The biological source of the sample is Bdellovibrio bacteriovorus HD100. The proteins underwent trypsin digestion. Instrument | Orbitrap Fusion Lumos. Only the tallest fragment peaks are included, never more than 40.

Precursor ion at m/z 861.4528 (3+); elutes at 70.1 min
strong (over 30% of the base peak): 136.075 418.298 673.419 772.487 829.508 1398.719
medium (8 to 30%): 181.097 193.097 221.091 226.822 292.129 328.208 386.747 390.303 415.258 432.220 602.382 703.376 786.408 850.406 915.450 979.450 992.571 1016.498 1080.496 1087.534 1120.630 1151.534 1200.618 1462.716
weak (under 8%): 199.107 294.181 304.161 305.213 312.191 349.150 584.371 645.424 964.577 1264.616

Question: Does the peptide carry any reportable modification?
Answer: Yes, this peptide has a TMTpro tag on the N-terminus and oxidation on M15.

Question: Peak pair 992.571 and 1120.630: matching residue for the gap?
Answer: The separation is 128.059, consistent with glutamine (Q) at residue mass 128.059.

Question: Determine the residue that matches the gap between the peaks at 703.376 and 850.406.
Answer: A difference of 147.030 is observed; it matches methionine (M) with oxidation, residue mass 147.035.

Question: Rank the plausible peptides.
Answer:
1. [TMTpro]-IPSAVGYQPTLATEM[Oxidation]GTLQER, 0.99

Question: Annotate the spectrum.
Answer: 304.16 -> y2, 432.22 -> y3, 703.38 -> y6, 850.41 -> y7, 979.45 -> y8, 1080.50 -> y9, 1151.53 -> y10, 1264.62 -> y11, 1462.72 -> y13, 418.30 -> b1, 602.38 -> b3, 673.42 -> b4, 772.49 -> b5, 829.51 -> b6, 992.57 -> b7, 1120.63 -> b8, 786.41 -> y7-64, 915.45 -> y8-64, 1016.50 -> y9-64, 1087.53 -> y10-64, 1200.62 -> y11-64, 1398.72 -> y13-64, 584.37 -> b3-18, 390.30 -> a1, 645.42 -> a4, 964.58 -> a7, 181.10 -> int. PT-18, 193.10 -> int. GY-28, 199.11 -> int. PT, 221.09 -> int. GY, 292.13 -> int. YQ, 294.18 -> int. PTL-18, 312.19 -> int. PTL, 349.15 -> int. GYQ, 136.08 -> imm. Y, 305.21 -> tag ion

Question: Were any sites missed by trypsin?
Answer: Zero missed sites.